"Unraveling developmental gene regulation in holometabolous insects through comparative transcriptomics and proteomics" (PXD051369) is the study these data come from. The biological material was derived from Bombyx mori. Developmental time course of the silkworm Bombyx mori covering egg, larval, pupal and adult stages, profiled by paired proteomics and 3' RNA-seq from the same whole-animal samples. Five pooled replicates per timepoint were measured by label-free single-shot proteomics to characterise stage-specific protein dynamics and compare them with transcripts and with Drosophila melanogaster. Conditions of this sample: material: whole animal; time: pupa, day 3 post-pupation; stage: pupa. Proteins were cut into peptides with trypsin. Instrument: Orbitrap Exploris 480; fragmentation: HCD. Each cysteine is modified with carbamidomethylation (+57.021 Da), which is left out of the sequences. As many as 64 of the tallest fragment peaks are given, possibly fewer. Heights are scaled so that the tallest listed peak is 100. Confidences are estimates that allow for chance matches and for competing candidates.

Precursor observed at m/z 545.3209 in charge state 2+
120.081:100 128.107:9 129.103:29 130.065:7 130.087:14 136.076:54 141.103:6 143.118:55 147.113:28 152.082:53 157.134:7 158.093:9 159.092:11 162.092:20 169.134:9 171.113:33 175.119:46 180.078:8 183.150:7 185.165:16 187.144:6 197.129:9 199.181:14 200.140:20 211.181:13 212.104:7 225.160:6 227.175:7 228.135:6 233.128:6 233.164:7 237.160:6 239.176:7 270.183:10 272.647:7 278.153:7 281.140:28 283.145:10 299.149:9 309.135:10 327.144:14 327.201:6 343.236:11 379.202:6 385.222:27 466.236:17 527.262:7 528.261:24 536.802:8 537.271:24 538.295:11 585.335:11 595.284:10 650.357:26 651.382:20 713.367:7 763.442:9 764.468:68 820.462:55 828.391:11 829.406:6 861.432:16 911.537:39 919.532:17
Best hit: GLVGLLASTMK
Estimated probability: 0.99
Formula: C48H88N12O14S | Monoisotopic mass: 1088.6264 Da | Precursor mass error: +0.8 ppm | Intensity explained: 29% | Protein: N-acetylglucosamine-6-phosphate deacetylase (A0A8R2AIC6) | Organism: Bombyx mori | Neutral mass: 1088.627 Da | Peptide ends: one end was not made by the enzyme
Peak assignments:
120.081 100 ?
128.107 9 ?
129.103 29 y1-H2O
130.065 7 ?
130.087 14 y1-NH3
136.076 54 ?
141.103 6 ?
143.118 55 a2
147.113 28 y1
152.082 53 ?
157.134 7 ?
158.093 9 ?
159.092 11 ?
162.092 20 ?
169.134 9 ?
171.113 33 b2
175.119 46 ?
180.078 8 ?
183.150 7 ?
185.165 16 ?
187.144 6 ?
197.129 9 ?
199.181 14 ?
200.140 20 ?
211.181 13 ?
212.104 7 ?
225.160 6 ?
227.175 7 ?
228.135 6 ?
233.128 6 ?
233.164 7 ?
237.160 6 ?
239.176 7 ?
270.183 10 b3
272.647 7 ?
278.153 7 y2
281.140 28 ?
283.145 10 ?
299.149 9 ?
309.135 10 ?
327.144 14 ?
327.201 6 b4
343.236 11 ?
379.202 6 y3
385.222 27 ?
466.236 17 y4
527.262 7 ?
528.261 24 ?
536.802 8 ?
537.271 24 y5
538.295 11 ?
585.335 11 ?
595.284 10 ?
650.357 26 y6
651.382 20 ?
713.367 7 ?
763.442 9 y7
764.468 68 ?
820.462 55 y8
828.391 11 ?
829.406 6 ?
861.432 16 ?
911.537 39 ?
919.532 17 y9